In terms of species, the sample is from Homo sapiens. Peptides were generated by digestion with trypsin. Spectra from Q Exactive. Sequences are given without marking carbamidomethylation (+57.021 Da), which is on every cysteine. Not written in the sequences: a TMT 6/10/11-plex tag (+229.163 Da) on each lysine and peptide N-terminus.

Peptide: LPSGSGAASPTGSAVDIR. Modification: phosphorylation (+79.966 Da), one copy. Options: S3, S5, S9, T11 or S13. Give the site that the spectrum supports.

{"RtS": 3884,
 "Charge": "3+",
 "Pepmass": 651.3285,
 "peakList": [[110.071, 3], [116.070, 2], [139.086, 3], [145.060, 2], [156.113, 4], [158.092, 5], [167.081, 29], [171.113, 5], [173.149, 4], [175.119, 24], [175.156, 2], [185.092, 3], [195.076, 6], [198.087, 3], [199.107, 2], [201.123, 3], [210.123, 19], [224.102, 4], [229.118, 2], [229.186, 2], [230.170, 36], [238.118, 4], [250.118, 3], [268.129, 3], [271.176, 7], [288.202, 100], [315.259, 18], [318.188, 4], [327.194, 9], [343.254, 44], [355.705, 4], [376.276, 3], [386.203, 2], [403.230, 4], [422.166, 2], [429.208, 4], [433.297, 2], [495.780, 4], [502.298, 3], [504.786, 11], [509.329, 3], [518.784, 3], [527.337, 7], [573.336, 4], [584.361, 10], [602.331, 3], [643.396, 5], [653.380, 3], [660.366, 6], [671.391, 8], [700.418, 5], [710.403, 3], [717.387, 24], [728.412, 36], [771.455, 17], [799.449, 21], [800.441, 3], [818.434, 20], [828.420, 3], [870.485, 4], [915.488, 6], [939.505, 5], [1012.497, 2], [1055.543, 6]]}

Site: S9. Peptide: LPSGSGAAS(+79.97)PTGSAVDIR. Supporting ion data: y8 at 818.434 and y9 at 915.488. Fit: S9, not T11. Evidence: b5 at 671.391, b6 at 728.412 and b7 at 799.449. Fits S9. Does not fit S5. The observation of y7 at 717.387, y8 at 818.434 and y9 at 915.488 is consistent with S9 and inconsistent with S13.

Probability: 99%
Marked peaks:
175.119 y1
288.202 y2
403.230 y3
502.298 y4
573.336 y5
660.366 y6
717.387 y7
818.434 y8
915.488 y9
343.254 b1
527.337 b3
584.361 b4
671.391 b5
728.412 b6
799.449 b7
870.485 b8
158.092 y1-NH3
271.176 y2-NH3
386.203 y3-NH3
1055.543 y11-H3PO4
509.329 b3-H2O
653.380 b5-H2O
710.403 b6-H2O
939.505 b9-H3PO4
315.259 a1
643.396 a5
700.418 a6
771.455 a7
145.060 int. SG
167.081 int. PS-H2O
171.113 int. AV
185.092 int. PS
199.107 int. PT
201.123 int. DI-CO
229.118 int. DI
230.170 whole tag